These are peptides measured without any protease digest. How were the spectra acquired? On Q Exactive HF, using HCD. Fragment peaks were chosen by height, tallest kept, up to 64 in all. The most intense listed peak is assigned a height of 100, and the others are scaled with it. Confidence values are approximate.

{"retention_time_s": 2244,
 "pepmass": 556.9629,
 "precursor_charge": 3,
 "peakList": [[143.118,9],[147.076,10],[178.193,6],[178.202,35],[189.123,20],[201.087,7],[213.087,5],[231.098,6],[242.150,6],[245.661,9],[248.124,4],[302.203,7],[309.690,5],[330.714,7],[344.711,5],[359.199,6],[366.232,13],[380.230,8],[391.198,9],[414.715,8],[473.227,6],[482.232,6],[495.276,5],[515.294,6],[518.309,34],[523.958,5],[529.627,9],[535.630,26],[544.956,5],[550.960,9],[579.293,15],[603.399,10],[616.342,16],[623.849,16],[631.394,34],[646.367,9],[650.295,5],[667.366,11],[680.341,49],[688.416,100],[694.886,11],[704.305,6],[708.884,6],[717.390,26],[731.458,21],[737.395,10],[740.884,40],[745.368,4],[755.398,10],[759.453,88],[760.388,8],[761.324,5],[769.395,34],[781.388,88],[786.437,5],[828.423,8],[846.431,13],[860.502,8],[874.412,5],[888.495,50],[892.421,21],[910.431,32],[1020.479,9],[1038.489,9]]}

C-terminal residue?
L/I, leucine or isoleucine.

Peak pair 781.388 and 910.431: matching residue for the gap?
Taking the difference yields 129.043, in agreement with glutamate (E), residue mass 129.043.

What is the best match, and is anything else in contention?
VRVYLGAETTRSM[Oxidation]GL
Conf.: 0.99

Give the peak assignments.
y2 = 189.123 | int AE = 201.087 | int ET-18 = 213.087 | int ET = 231.098 | int LGA = 242.150 | b6^2+ = 344.711 | y7-64^2+ = 359.199 | b7^2+ = 380.230 | y7^2+ = 391.198 | y9-18^2+ = 482.232 | b9^2+ = 495.276 | y5-64 = 515.294 | b4 = 518.309 | parent-64^3+ = 535.630 | parent-18^3+ = 550.960 | y5 = 579.293 | a5 = 603.399 | y6-64 = 616.342 | b11^2+ = 623.849 | b5 = 631.394 | b12^2+ = 667.366 | y6 = 680.341 | b6 = 688.416 | y7-64 = 717.390 | a7 = 731.458 | b13^2+ = 740.884 | b7 = 759.453 | b14-18^2+ = 760.388 | b14^2+ = 769.395 | y7 = 781.388 | y8-64 = 846.431 | a8 = 860.502 | b8 = 888.495 | y8-18 = 892.421 | y8 = 910.431 | y10-18 = 1020.479 | y10 = 1038.489

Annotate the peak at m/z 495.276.
Peak at m/z 495.276, assigned b9^2+: the first 9 residues (VRVYLGAET), charge 2+.

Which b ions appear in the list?
b4, b5, b6, b7, b8, b9, b11, b12, b13 and b14.